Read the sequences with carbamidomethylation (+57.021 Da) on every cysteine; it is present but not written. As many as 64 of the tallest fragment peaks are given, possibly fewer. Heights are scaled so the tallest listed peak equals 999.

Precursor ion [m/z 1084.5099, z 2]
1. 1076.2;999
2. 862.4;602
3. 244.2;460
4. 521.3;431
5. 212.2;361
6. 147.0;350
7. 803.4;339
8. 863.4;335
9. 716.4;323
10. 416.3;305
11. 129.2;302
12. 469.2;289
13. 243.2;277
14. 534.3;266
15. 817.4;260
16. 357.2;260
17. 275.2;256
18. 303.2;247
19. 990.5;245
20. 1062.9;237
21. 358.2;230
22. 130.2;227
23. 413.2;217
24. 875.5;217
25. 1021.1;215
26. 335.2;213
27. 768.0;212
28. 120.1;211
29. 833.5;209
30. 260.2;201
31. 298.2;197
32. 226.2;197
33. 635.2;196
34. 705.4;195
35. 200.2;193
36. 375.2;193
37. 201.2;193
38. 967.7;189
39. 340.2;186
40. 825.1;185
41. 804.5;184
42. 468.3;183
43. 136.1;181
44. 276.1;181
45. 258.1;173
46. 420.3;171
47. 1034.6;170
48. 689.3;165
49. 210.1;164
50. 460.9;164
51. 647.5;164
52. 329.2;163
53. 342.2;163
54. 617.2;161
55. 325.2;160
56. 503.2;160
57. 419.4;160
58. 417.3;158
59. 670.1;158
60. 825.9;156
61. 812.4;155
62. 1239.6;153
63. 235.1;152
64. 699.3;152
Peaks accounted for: immonium F = 120.1 | y(1)-H2O = 129.2 | y(1) = 147.0 | b(2)-H2O = 226.2 | b(2) = 244.2 | y(2)-H2O = 260.2 | a(3) = 329.2 | y(3) = 335.2 | b(3)-NH3 = 340.2 | b(3) = 357.2 | b(4)-H2O = 468.3 | b(4)-NH3 = 469.2 | y(4) = 521.3 | b(5) = 617.2 | b(7) = 817.4 | y(7) = 862.4 | y(7) M+1 = 863.4 | y(8) = 990.5
Best match: QDLEMEALTFKPEDWGMK (near certain)
Mods: none | Formula: C96H146N22O31S2 | Calculated monoisotopic mass: 2166.9966 Da | Precursor error: +4.0 ppm | Bond coverage: 9 of 17 | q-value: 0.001 | Measured neutral mass: 2167.005 Da

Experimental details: The sample analysed here came from Salmonella phage SPN3US. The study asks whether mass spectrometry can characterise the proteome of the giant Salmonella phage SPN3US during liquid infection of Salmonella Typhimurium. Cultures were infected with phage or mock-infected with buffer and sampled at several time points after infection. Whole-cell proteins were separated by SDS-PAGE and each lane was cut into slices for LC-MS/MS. Recorded for this sample: material: cells; medium: M9CA medium with glucose. Proteolysis was carried out with trypsin. Data acquired on Orbitrap Fusion Lumos. Fragment m/z values are accurate only to about 0.5.